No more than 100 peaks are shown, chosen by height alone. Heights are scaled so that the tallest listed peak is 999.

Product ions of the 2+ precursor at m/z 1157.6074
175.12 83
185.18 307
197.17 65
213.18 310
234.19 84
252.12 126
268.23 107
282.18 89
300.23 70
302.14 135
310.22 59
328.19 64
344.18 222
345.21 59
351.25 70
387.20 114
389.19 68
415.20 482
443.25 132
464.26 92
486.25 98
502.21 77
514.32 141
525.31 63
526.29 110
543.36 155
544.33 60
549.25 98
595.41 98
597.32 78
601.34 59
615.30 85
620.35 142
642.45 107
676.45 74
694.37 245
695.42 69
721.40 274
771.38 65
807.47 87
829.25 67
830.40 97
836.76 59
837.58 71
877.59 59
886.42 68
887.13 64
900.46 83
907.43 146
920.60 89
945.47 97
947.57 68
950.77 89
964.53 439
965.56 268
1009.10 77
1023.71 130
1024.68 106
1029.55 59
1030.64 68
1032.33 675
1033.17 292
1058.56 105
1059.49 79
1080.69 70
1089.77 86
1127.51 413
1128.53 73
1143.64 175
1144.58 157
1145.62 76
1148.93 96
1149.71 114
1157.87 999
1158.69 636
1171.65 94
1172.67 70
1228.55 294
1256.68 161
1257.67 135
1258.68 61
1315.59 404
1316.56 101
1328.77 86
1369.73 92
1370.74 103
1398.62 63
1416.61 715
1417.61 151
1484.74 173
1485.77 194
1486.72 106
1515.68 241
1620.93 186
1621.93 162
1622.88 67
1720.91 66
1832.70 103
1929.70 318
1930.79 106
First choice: K[Label:13C(6)15N(2)]DPDMVK[Label:13C(6)15N(2)]DIINEEEVQFLK[Label:13C(6)15N(2)]
Estimated confidence: very strong
Other possibilities: none
PTMs: a heavy SILAC label on K1, a heavy SILAC label on K7 and a heavy SILAC label on K19; Formula: C83[13C]18H164N18[15N]6O34S; Theoretical neutral mass: 2313.1988 Da; Intensity explained: 31%; Bond coverage: 16 of 18; Protein's organism: Homo sapiens; Observed mass: 2313.200 Da; Order taken from the database: P3-D4, L18-K19
Fragment assignments:
- 234.19: b2-H2O
- 252.12: b2
- 268.23: y2
- 415.20: y3
- 464.26: b4
- 525.31: y4-H2O
- 526.29: y4-NH3
- 543.36: y4
- 544.33: y4 M+1
- 595.41: b5
- 642.45: y5
- 694.37: b6
- 695.42: b6 M+1
- 771.38: y6
- 830.40: b7
- 900.46: y7
- 945.47: b8
- 1029.55: y8
- 1032.33: y17 2+
- 1058.56: b9
- 1059.49: b9 M+1
- 1089.77: y18 2+
- 1143.64: y9
- 1144.58: y9 M+1
- 1171.65: b10
- 1172.67: b10 M+1
- 1256.68: y10
- 1257.67: y10 M+1
- 1369.73: y11
- 1484.74: y12
- 1485.77: y12 M+1
- 1620.93: y13
- 1621.93: y13 M+1

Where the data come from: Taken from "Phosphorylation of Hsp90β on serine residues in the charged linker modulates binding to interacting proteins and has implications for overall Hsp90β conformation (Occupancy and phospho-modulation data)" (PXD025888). organism=Homo sapiens. The mass spectrometer used for acquisition was Orbitrap Fusion. Fragment m/z values are accurate only to about 0.5.